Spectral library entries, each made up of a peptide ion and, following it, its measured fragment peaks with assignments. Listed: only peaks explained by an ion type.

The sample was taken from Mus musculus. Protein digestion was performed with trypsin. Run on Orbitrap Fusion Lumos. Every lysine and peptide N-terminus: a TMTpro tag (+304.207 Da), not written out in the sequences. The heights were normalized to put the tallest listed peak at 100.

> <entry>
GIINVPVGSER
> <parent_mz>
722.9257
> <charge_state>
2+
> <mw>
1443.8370
| m/z | Abundance | annotation |
| ----- | ----- | ----- |
| 158.0921 | 19 | y1-NH3 |
| 175.1186 | 100 | y1 |
| 305.2140 | 41 | tag ion |
| 362.2358 | 24 | b1 |
| 475.3196 | 26 | b2 |
| 588.4044 | 19 | b3 |
| 627.3082 | 26 | y6-NH3 |
| 644.3360 | 42 | y6 |
| 702.4464 | 49 | b4 |
| 801.5136 | 42 | b5 |
| 1065.6021 | 18 | y10-H2O |
END
Assignment confidence: very strong, 99%